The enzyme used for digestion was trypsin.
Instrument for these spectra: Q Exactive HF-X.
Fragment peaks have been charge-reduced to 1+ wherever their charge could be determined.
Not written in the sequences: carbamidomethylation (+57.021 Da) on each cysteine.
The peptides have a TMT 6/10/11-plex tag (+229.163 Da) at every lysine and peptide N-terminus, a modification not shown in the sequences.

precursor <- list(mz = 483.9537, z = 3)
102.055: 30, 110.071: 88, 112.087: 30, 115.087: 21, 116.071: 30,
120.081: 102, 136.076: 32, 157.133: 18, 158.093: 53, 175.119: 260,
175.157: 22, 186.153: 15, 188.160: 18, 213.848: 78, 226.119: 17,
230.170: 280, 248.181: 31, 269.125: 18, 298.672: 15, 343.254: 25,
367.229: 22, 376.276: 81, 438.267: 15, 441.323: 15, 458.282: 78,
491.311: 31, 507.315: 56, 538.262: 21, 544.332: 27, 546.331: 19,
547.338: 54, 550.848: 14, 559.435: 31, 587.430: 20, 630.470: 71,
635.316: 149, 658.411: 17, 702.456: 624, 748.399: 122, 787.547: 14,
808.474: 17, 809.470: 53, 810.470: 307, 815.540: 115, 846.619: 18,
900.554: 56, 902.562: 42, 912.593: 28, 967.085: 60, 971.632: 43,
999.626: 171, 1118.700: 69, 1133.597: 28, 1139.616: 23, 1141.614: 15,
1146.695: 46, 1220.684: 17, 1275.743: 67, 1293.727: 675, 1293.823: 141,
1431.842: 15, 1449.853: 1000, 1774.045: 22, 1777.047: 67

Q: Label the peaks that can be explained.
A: 102.055 [imm E]; 112.087 [imm R-NH3]; 120.081 [imm F]; 158.093 [y(1)-NH3+]; 175.119 [y(1)+]; 226.119 [y(3)++]; 230.170 [intact tag]; 491.311 [b(5)-H2O++]; 538.262 [y(4)+]; 559.435 [a(1)+]; 587.430 [b(1)+]; 635.316 [y(5)+]; 702.456 [b(2)+]; 748.399 [y(6)+]; 787.547 [a(3)+]; 815.540 [b(3)+]; 912.593 [b(4)+]; 971.632 [a(5)+]; 999.626 [b(5)+]; 1118.700 [a(6)+]; 1146.695 [b(6)+]; 1275.743 [b(7)+]; 1449.853 [p+]

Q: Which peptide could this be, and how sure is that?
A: KDIPSFER (confidence 0.99)

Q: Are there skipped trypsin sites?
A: 1, after K1.

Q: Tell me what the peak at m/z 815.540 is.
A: mz=815.540; ion=b(3)+; description=the first 3 residues (KDI), charge 1+

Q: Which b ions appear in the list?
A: b1, b2, b3, b4, b5, b6 and b7.